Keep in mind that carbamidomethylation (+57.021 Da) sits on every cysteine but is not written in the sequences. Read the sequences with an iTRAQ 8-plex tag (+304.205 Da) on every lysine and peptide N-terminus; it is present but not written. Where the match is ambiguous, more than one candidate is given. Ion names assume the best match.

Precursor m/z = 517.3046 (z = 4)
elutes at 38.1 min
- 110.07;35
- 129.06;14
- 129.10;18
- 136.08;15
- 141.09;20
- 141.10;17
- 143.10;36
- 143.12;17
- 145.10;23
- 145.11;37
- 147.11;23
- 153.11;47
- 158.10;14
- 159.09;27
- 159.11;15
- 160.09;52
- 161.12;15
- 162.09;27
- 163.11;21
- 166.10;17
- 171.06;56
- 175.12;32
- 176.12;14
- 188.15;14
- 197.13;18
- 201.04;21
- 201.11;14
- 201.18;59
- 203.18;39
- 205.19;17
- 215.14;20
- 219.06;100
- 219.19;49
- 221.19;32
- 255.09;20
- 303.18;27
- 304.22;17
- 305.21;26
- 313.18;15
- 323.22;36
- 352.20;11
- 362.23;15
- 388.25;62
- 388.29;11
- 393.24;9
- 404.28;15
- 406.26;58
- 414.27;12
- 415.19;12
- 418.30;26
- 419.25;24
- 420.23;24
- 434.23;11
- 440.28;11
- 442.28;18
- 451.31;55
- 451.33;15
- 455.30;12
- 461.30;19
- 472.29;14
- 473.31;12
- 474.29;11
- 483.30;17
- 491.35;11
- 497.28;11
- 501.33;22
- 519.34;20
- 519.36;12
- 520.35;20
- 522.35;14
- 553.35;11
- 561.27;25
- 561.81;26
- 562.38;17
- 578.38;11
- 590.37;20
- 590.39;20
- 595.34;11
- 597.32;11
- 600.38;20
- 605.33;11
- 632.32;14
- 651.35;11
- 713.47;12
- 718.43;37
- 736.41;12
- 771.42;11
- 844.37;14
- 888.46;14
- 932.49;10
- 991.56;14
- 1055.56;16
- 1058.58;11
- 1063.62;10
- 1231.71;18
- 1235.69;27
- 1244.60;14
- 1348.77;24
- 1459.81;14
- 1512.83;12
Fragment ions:
175.12 y1 +R
303.18 y2 +Q
561.27 y4 +EE
497.28 y5 2+ +K
561.81 y6 2+ +E
1235.69 y7 +I
1348.77 y8 +L
406.26 b1 +T
519.34 b2 +I
590.39 b3 +A
718.43 b4 +Q
415.19 y3-NH3
1459.81 y9-NH3
501.33 b2-H2O
491.35 a2
562.38 a3
305.21 cleaved tag
Candidate peptides:
- TIAQLIEKEEQR	confident
PTMs: only the fixed ones; Calculated mass: 2065.1993 Da; Precursor mass error: -4.8 ppm; Intensity explained: 19%; Bonds covered: 10 of 11; Protein match: Protein CIP2A (Cip2a, Q8BWY9); Neutral mass: 2065.189 Da

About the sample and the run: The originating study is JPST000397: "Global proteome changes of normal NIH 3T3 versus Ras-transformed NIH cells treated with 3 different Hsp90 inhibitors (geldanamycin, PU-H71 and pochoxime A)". Derived from Mus musculus. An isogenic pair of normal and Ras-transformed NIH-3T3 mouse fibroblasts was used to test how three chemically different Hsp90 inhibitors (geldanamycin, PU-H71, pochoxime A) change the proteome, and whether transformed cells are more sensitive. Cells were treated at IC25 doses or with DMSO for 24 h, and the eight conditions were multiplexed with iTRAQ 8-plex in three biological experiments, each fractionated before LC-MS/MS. Experimental condition: material: cultured fibroblast cells; time: 24 h treatment; medium: DMEM with 10% fetal bovine serum; mixed in run: normal NIH-3T3 and Ras-transformed NIH-3T3 cells treated with vehicle (DMSO), geldanamycin, PU-H71 or pochoxime A. Digest: trypsin. Tandem mass spectra were obtained on TripleTOF 5600.